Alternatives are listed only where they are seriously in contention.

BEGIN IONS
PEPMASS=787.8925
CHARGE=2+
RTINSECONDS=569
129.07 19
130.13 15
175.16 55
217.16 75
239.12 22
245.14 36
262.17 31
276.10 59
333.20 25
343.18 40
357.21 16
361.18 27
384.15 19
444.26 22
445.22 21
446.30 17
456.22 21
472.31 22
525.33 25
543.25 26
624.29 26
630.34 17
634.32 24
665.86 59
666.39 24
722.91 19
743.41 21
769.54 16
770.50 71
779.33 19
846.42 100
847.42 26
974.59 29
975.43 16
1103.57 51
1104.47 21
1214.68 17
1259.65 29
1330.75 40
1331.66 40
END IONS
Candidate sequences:
1. MIAGVEKPDSGEVDK (99%)
Molecular formula: C66H111N17O25S | Calculated mass: 1573.7658 Da | Precursor error: +3.0 ppm | Intensity explained: 58% | Source protein: ABC transporter related (Nmar_0295, A9A407) | Protein positions: 388-402 | Taxon: Nitrosopumilus maritimus
Peak annotations: 846.42 y8+, 217.16 a2+, 665.86 y13++, 1103.57 y10+, 1331.66 y13+ 13C, 1330.75 y13+, 245.14 b2+, 262.17 y2+, 1259.65 y12+, 974.59 y9+, 361.18 y3+, 543.25 b11++ or y10-H2O++, 847.42 y8+ 13C, 634.32 y6+, 444.26 a5+, 472.31 b5+, 1104.47 y10+ 13C, 129.07 y1-H2O+, 630.34 y12++, 1214.68 b12+, 975.43 y9+ 13C

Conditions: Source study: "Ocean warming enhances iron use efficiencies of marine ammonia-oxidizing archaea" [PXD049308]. The specimen is from Nitrosopumilus maritimus SCM1. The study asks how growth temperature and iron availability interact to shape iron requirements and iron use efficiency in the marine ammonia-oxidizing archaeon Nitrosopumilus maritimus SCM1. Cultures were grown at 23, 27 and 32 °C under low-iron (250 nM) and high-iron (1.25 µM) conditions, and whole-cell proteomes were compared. The sample: strain: SCM1; material: whole cells; medium: trace metal clean medium with 1 mM ammonia. The proteins were cleaved with trypsin. Acquired on Orbitrap Fusion. Fragments were measured at unit resolution, so match them within 0.5 m/z.